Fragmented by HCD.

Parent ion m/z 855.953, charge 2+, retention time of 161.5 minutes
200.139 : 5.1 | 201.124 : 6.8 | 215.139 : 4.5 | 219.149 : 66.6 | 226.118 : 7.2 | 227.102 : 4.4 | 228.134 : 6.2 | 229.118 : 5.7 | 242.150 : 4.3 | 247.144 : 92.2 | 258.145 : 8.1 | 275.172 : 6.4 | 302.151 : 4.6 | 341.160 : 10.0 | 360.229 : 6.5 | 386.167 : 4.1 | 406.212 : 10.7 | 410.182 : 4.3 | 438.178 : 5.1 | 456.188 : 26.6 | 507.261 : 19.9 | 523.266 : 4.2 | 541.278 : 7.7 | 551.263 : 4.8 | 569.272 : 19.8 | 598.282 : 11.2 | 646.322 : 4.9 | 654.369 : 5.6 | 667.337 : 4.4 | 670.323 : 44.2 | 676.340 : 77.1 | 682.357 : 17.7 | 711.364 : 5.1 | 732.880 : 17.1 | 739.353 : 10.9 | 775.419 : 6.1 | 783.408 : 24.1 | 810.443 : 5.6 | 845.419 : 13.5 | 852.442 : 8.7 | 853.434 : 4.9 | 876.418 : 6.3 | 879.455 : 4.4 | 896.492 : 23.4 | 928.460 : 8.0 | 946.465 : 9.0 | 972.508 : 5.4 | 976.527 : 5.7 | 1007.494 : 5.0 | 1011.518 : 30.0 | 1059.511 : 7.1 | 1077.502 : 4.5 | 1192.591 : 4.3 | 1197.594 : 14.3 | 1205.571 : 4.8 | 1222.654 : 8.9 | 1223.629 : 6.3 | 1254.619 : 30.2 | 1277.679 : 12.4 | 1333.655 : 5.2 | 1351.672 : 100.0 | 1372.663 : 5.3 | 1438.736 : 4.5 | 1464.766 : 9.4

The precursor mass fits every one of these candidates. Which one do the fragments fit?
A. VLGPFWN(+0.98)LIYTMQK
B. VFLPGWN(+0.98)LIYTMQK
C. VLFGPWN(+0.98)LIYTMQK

Best fit: B
Series b and y, matched ions: 8 for A, 15 for B and 11 for C.

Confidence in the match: 0.99
Peak annotations:
275.172	y(2)
406.212	y(3)
507.261	y(4)
670.323	y(5)
783.408	y(6)
896.492	y(7)
1011.518	y(8)
1197.594	y(9)
1254.619	y(10)
1351.672	y(11)
676.340	y(11)^2+
1464.766	y(12)
732.880	y(12)^2+
247.144	b(2)
360.229	b(3)
258.145	y(2)-NH3
1333.655	y(11)-H2O
667.337	y(11)-H2O^2+
219.149	a(2)
201.124	internal N(+0.98)L-CO
229.118	internal N(+0.98)L
341.160	internal PGW
456.188	internal PGWN(+0.98)
569.272	internal PGWN(+0.98)L
682.357	internal PGWN(+0.98)LI